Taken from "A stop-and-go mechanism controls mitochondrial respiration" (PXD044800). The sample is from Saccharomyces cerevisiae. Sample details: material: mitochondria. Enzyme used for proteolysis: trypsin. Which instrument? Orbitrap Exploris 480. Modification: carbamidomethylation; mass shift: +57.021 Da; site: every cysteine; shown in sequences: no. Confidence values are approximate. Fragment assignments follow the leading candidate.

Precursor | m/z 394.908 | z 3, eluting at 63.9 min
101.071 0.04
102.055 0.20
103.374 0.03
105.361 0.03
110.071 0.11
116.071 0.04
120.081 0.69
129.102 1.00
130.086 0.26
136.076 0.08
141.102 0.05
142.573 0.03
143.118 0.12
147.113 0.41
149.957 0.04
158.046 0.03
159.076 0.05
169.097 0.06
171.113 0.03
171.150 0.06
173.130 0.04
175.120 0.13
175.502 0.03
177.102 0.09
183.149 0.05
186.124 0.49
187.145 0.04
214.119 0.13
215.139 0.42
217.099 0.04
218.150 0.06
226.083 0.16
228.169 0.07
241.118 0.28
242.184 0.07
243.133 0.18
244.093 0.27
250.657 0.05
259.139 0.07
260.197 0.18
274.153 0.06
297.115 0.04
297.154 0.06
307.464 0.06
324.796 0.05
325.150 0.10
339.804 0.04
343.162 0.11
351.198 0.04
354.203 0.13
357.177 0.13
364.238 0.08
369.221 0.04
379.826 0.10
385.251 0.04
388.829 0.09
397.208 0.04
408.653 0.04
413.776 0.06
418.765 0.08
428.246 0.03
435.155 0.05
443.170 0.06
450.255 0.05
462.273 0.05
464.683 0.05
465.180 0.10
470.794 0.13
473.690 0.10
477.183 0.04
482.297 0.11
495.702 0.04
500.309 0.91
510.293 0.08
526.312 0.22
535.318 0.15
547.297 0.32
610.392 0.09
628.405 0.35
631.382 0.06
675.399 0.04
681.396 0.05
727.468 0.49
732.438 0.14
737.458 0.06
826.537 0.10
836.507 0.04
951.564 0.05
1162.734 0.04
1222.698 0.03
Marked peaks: 147.113 y1 +K; 260.197 y2 +I; 500.309 y4 +PE(+14.02); 250.657 y4++; 628.405 y5 +K; 727.468 y6 +V; 364.238 y6++; 826.537 y7 +V; 413.776 y7++; 470.794 y8++ +N; 535.318 y9++ +E; 243.133 b2 +LE; 357.177 b3 +N; 129.102 y1-H2O; 130.086 y1-NH3; 242.184 y2-H2O; 385.251 y3-H2O; 482.297 y4-H2O; 610.392 y5-H2O; 526.312 y9-H2O++; 510.293 b9-NH3++; 215.139 a2; 325.150 internal-ENV-H2O; 343.162 internal-ENV; 354.203 internal-PE(+14.02)I; 102.055 imm. E
Candidates, best first: {"LENVVKPE(+14.02)IK": "90%"}
Modifications: methylation on E8; Elemental formula: C54H95N13O16; Calculated mass: 1181.7020 Da; Cleavages seen: 8 of 9; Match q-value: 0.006; Protein: ATP synthase subunit 5, mitochondrial (ATP5, P09457); Protein positions: 172-181; Measured neutral mass: 1181.702 Da